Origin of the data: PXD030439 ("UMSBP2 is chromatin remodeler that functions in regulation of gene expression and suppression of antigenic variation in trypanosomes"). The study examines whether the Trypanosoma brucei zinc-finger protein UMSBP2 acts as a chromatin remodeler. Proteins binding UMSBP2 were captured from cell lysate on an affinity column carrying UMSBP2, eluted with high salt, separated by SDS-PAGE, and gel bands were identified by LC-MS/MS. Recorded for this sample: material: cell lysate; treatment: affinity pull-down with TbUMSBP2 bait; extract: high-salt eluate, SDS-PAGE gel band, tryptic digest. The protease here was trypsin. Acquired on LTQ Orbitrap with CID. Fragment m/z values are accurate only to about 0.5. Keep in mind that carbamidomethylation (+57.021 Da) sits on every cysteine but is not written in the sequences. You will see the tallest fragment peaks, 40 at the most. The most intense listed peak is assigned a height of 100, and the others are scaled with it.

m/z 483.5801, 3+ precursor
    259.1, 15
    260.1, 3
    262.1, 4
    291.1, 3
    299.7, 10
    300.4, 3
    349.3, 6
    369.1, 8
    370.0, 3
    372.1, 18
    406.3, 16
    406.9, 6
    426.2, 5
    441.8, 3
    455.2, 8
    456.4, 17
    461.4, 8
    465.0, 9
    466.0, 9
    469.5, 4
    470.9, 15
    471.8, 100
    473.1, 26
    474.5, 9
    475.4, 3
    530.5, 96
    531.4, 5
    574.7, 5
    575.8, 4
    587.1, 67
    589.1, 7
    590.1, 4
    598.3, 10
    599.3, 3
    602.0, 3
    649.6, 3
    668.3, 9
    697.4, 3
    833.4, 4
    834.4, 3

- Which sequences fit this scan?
  EM[+15.9949]LTFNVIGHSGK
Estimated probability: 0.99

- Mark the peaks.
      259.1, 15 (b2-H2O)
    260.1, 3 (?)
    262.1, 4 (?)
    291.1, 3 (y3)
    299.7, 10 (y6 2+)
    300.4, 3 (?)
    349.3, 6 (y7 2+)
    369.1, 8 (?)
    370.0, 3 (?)
    372.1, 18 (b3-H2O)
    406.3, 16 (y8 2+)
    406.9, 6 (?)
    426.2, 5 (b7 2+)
    441.8, 3 (?)
    455.2, 8 (?)
    456.4, 17 (?)
    461.4, 8 (?)
    465.0, 9 (?)
    466.0, 9 (?)
    469.5, 4 (?)
    470.9, 15 (y9-H2O 2+)
    471.8, 100 (?)
    473.1, 26 (b4-H2O)
    474.5, 9 (?)
    475.4, 3 (?)
    530.5, 96 (y10 2+)
    531.4, 5 (?)
    574.7, 5 (?)
    575.8, 4 (?)
    587.1, 67 (y11 2+)
    589.1, 7 (?)
    590.1, 4 (?)
    598.3, 10 (y6)
    599.3, 3 (y6 13C)
    602.0, 3 (?)
    649.6, 3 (?)
    668.3, 9 (?)
    697.4, 3 (y7)
    833.4, 4 (b7-H2O)
    834.4, 3 (?)

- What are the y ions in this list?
  y3, y6, y7, y8, y10 and y11.

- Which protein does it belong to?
  Eukaryotic translation initiation factor 3 subunit A (Tb07.2F2.320, Q57VK2), residues 159 to 171.

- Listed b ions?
  b7.